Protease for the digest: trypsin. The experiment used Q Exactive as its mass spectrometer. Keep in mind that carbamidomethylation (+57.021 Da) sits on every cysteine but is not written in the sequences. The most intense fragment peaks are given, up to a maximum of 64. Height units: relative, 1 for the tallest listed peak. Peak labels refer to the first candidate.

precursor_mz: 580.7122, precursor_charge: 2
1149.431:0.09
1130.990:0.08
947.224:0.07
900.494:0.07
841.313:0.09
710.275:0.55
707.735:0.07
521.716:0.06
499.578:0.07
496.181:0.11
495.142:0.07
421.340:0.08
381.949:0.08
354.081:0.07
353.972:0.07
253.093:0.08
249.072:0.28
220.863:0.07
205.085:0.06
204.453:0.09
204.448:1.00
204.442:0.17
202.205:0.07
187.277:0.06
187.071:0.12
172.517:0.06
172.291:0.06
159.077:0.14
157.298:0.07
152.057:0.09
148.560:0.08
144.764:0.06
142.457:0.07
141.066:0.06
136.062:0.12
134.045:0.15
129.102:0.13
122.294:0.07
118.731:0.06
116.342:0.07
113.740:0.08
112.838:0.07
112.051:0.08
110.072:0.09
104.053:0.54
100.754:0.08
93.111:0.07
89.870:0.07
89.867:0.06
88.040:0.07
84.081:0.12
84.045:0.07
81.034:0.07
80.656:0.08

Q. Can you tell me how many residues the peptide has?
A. It contains 11 residues.

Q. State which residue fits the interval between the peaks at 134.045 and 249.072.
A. The peaks are 115.027 apart, matching aspartate (D) with residue mass 115.027.

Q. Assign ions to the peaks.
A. 134.045 y1+ +D; 249.072 y2+ +D; 253.093 b2+ +HD; 496.181 b5+ +AGD; 710.275 b7+ +VD; 841.313 b8+ +M; 88.040 imm(D); 104.053 imm(M); 110.072 imm(H)

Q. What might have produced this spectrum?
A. HDAGDVDMADD (very high)

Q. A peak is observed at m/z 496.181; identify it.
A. m/z 496.181 is labelled b5+, which refers to the first 5 residues (HDAGD), charge 1+.

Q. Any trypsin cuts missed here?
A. There are none.